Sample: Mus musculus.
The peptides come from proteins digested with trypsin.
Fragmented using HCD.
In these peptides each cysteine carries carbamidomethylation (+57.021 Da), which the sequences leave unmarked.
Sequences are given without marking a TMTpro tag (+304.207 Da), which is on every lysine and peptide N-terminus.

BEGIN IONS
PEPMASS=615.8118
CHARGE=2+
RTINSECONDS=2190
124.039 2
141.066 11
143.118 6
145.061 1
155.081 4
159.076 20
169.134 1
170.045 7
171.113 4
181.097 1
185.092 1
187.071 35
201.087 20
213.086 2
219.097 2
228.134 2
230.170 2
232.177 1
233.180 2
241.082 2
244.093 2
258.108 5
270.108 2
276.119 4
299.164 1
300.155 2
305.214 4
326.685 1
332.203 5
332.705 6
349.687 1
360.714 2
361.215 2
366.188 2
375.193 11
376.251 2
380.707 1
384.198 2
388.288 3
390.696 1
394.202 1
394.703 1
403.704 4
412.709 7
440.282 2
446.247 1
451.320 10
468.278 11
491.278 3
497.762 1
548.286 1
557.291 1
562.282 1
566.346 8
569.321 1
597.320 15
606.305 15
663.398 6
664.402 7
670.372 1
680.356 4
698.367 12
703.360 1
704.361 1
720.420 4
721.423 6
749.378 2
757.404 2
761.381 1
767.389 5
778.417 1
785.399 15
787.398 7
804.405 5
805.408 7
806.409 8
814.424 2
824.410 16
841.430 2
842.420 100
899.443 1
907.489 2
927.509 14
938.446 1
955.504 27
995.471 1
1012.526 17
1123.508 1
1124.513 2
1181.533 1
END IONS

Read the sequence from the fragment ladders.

The uncharged mass of the precursor at m/z 615.8118 (2+) is 1229.609 Da.

Beginning at a proton (1.007), read the b ions from the N-terminus:
b1 468.278: +467.271 = Y with the terminal +304.21
b2 597.320: +129.042 = E
b3 698.367: +101.047 = T
b4 785.399: +87.032 = S
b5 842.420: +57.021 = G
b6 955.504: +113.084 = L/I
b7 1012.526: +57.022 = G
Gap from the last b ion to MH+ - H2O: 200.08 = tentatively A + E, order unknown

What the steps support is YETSGLG[200.08 Da]; they leave the rest open. Leu and Ile weigh the same, so both are written L.

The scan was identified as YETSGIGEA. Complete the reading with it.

EA weighs 200.080, for the gap of 200.08.
Whole peptide: calculated 1229.610 Da, measured 1229.609.

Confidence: 99%
Peak labels:
mz,ion
219.097,y2
276.119,y3
468.278,b1
597.320,b2
698.367,b3
785.399,b4
842.420,b5
955.504,b6
1012.526,b7
201.087,y2-H2O
258.108,y3-H2O
680.356,b3-H2O
767.389,b4-H2O
824.410,b5-H2O
440.282,a1
569.321,a2
670.372,a3
757.404,a4
814.424,a5
927.509,a6
143.118,GI-CO internal
145.061,SG internal
159.076,GE-CO internal
171.113,GI internal
187.071,GE internal
228.134,GIG internal
300.155,IGE internal
305.214,intact tag